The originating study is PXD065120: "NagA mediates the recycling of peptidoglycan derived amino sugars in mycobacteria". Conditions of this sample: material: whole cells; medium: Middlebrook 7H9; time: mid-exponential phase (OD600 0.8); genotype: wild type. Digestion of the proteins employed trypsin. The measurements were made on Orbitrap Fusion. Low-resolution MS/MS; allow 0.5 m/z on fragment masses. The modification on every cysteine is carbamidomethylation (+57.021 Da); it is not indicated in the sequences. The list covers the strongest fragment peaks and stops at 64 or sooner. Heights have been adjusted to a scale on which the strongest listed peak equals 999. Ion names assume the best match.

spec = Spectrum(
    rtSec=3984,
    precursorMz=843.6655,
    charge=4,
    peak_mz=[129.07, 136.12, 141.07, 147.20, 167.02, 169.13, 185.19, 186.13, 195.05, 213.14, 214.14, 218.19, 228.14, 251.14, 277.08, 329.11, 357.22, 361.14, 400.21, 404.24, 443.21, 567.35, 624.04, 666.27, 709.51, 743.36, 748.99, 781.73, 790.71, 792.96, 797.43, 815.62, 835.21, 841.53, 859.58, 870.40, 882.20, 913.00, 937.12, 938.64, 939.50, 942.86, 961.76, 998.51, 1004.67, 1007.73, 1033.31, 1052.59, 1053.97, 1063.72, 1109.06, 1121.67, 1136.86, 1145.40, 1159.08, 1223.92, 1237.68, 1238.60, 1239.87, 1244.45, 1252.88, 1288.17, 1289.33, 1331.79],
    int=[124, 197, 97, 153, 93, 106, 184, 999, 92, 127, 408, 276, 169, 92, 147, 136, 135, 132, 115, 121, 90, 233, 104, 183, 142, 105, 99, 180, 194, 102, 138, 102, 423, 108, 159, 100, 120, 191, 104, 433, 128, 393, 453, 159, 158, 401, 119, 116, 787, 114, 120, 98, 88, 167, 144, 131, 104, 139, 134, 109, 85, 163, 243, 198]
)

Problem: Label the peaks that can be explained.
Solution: y1 (147.20), y2 (218.19), y4 (404.24), y5 (567.35), y12 (1237.68), y18++ (938.64), y20++ (1063.72), y20+++ (709.51), y21++ (1145.40), y23++ (1252.88), y24++ (1288.17), y26+++ (942.86), y28+++ (1004.67), y29+++ (1053.97), b2 (214.14), b3 (361.14), b7 (797.43), b11++ (624.04), b13++ (748.99), y1-H2O (129.07), a2 (186.13), b23+++ or y24+++ (859.58), y27+++ or b17++ (961.76), imm Y (136.12)

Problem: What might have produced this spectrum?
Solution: NVFEGHIASQYLHNVGRPDVNDLGTAYGEAK
ID confidence: 99%

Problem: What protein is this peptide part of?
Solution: 3-ketosteroid-9-alpha-monooxygenase, oxygenase component (kshA, A0R4R3), residues 193 to 223.